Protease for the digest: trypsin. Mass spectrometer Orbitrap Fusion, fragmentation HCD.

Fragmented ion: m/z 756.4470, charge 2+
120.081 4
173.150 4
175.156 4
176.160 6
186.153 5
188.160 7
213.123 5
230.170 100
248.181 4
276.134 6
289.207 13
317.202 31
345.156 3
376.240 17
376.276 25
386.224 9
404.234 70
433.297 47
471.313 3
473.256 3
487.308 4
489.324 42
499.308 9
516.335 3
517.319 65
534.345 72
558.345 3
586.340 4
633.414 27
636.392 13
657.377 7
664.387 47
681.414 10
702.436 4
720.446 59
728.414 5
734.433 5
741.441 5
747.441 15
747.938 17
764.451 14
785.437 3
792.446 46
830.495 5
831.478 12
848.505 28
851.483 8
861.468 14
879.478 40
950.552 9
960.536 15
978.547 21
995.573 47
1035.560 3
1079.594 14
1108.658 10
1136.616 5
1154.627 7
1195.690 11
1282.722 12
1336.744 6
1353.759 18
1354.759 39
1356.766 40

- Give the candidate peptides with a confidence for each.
  1. (+229.16)-SSIFQSVTGK(+229.16) - 99%

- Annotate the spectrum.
  120.081: immonium F
230.170: tag ion
276.134: FQ internal
289.207: a1
317.202: b1
376.240: a2
376.276: y1
386.224: b2-H2O
404.234: b2
433.297: y2
489.324: a3
499.308: b3-H2O
516.335: y3-H2O
517.319: b3
534.345: y3
633.414: y4
636.392: a4
664.387: b4
702.436: y5-H2O
720.446: y5
747.441: precursor-H2O^2
747.938: precursor-NH3^2
764.451: a5
792.446: b5
830.495: y6-H2O
831.478: y6-NH3
848.505: y6
851.483: a6
861.468: b6-H2O
879.478: b6
950.552: a7
960.536: b7-H2O
978.547: b7
995.573: y7
1079.594: b8
1108.658: y8
1136.616: b9
1195.690: y9